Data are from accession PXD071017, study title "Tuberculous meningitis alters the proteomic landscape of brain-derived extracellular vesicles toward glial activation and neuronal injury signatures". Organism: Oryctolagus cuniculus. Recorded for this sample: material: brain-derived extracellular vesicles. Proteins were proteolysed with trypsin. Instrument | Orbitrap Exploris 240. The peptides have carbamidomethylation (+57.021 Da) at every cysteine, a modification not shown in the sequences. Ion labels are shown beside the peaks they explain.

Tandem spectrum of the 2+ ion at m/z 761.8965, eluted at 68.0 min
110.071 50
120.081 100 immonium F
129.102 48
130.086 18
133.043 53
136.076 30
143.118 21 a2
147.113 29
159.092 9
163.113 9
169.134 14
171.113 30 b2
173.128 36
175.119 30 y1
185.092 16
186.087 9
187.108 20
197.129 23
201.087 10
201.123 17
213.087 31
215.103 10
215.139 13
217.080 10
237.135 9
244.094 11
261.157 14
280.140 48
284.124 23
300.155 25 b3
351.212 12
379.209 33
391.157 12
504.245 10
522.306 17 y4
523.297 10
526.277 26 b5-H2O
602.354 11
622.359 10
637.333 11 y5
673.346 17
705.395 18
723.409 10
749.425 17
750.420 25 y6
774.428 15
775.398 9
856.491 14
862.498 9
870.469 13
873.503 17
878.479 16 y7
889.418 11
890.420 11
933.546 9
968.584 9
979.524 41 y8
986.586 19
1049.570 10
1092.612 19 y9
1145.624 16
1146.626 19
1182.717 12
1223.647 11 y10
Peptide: VAEMLTQLDLFSR, probability 99%
Modifications: none
Chemical formula: C67H111N17O21S
Calculated mass: 1521.7861 Da
Error: -5.0 ppm
Intensity explained: 29%
Bonds covered: 9 of 12
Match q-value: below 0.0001
Protein: Immunoglobulin binding protein 1 (IGBP1, G1T1C5)
Protein positions: 53-65
Order taken from the database: V1-A2, L10-S12
Further peaks fit a co-eluting peptide: AAHVFFTDSCPDALFNELVK/3 at m/z 761.03, with y1 at 147.113, b3 at 280.140, b4 at 379.209, y5 at 602.354, b6 at 673.346, y6 at 749.425, b8 at 889.418, y8 at 933.546, y10 at 1145.624